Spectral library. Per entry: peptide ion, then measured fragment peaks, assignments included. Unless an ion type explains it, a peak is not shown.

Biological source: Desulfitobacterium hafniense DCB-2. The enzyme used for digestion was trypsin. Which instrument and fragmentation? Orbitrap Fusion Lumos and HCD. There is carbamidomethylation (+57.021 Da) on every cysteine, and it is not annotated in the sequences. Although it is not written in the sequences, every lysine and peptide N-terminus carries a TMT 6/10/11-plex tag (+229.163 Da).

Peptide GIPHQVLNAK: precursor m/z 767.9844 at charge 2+
1) m=110.072 i=13 (immonium H)
2) m=207.126 i=13 (PH-28 internal)
3) m=228.136 i=6 (QV internal)
4) m=230.172 i=58 (tag ion)
5) m=235.121 i=76 (PH internal)
6) m=259.199 i=20 (a1)
7) m=266.127 i=12 (HQ internal)
8) m=287.194 i=100 (b1)
9) m=363.181 i=34 (PHQ internal)
10) m=365.197 i=6 (HQV internal)
11) m=372.285 i=88 (a2)
12) m=376.280 i=25 (y1)
13) m=400.280 i=73 (b2)
14) m=447.318 i=23 (y2)
15) m=462.250 i=15 (PHQV internal)
16) m=561.362 i=35 (y3)
17) m=575.336 i=8 (PHQVL internal)
18) m=606.399 i=11 (a4)
19) m=634.394 i=21 (b4)
20) m=674.447 i=40 (y4)
21) m=689.379 i=7 (PHQVLN internal)
22) m=734.458 i=12 (a5)
23) m=762.454 i=26 (b5)
24) m=773.516 i=33 (y5)
25) m=861.523 i=13 (b6)
26) m=884.550 i=14 (y6-17)
27) m=901.576 i=25 (y6)
28) m=974.607 i=5 (b7)
29) m=1038.636 i=10 (y7)
30) m=1088.652 i=7 (b8)
31) m=1135.689 i=30 (y8)
Match confidence: near certain, 99%